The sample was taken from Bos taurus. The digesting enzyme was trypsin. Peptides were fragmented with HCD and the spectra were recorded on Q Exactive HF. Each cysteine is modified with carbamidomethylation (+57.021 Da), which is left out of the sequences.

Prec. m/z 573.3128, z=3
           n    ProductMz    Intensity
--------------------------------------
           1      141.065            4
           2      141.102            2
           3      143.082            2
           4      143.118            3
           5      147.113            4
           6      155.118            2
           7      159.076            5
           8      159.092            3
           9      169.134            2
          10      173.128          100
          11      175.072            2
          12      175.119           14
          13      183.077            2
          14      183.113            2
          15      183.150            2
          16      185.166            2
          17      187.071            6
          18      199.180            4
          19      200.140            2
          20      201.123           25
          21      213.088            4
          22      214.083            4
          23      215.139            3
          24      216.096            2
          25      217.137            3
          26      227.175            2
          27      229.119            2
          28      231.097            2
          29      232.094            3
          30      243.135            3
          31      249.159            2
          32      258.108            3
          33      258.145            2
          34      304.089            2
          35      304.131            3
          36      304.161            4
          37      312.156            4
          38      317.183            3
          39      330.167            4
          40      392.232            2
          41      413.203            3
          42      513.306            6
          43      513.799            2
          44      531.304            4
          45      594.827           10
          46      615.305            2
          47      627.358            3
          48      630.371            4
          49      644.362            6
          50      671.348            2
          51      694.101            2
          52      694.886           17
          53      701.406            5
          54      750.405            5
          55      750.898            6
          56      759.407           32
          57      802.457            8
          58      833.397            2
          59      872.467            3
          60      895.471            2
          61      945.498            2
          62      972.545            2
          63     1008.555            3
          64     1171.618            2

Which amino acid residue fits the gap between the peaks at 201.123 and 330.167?
Measured gap 129.044 versus residue mass 129.043: a match to glutamate (E).

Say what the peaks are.
m/z 173.128: a2
m/z 175.119: y1
m/z 183.113: b2-18
m/z 201.123: b2
m/z 213.088: int(ET-18)
m/z 215.139: int(LE-28)
m/z 231.097: int(ET)
m/z 243.135: int(LE)
m/z 312.156: b3-18
m/z 330.167: b3
m/z 392.232: y6^2+
m/z 413.203: b4-18
m/z 594.827: y9^2+
m/z 627.358: y5
m/z 644.362: y10^2+
m/z 694.886: y11^2+
m/z 750.405: y12-18^2+
m/z 750.898: y12-17^2+
m/z 759.407: y12^2+
m/z 895.471: y7-17
m/z 1008.555: y8-17
m/z 1171.618: y9-17

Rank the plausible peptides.
SLETVYLERNPLQR
Assignment confidence: confident

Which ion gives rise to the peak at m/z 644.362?
Peak at m/z 644.362, assigned y10^2+: the last 10 residues (VYLERNPLQR), charge 2+.